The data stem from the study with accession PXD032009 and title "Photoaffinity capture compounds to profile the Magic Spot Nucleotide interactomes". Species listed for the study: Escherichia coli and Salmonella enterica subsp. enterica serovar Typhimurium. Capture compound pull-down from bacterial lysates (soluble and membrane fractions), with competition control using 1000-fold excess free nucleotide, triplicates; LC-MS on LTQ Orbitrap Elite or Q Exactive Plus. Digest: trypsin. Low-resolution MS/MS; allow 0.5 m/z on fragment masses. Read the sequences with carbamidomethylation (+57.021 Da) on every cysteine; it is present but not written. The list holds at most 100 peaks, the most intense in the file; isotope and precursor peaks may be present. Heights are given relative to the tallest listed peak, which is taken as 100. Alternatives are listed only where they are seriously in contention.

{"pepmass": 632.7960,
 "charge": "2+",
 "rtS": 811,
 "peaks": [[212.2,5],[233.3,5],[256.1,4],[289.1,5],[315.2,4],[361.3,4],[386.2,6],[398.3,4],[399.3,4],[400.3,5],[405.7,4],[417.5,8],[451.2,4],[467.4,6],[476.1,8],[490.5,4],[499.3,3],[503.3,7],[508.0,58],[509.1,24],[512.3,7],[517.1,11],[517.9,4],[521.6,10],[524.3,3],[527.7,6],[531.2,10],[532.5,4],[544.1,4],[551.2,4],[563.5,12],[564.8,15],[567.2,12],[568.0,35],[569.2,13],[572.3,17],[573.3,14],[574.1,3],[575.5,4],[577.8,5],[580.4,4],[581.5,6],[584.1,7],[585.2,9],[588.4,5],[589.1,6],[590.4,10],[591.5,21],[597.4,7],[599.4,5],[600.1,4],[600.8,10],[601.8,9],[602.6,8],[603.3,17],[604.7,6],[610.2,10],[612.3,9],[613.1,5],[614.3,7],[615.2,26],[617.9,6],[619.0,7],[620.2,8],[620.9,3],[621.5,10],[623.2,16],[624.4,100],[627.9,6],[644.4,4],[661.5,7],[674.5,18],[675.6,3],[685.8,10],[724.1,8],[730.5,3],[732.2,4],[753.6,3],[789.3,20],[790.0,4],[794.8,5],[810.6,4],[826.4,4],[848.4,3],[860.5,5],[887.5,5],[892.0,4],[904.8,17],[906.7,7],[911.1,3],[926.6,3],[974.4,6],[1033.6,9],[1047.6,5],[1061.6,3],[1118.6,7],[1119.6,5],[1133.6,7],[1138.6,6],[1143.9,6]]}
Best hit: MTQDDAADKAAK
Assignment confidence: near certain, 99%
Other contenders: -
Modifications: none | Calculated monoisotopic mass: 1263.5765 Da | Matched intensity: 26% | Neutral mass: 1263.577 Da
Interpreted peaks:
b_2: 233.3
b_3: 361.3
y_4: 417.5
b_4: 476.1
y_10-H2O++: 508.0
y_10++: 517.1
y_5: 532.5
a_5: 563.5
b_5: 591.5
y_6: 603.3
b_6-H2O: 644.4
y_7: 674.5
y_7 isotope: 675.6
y_8: 789.3
b_8: 848.4
y_9: 904.8
b_10: 1047.6
b_11: 1118.6
b_11 isotope: 1119.6
y_11: 1133.6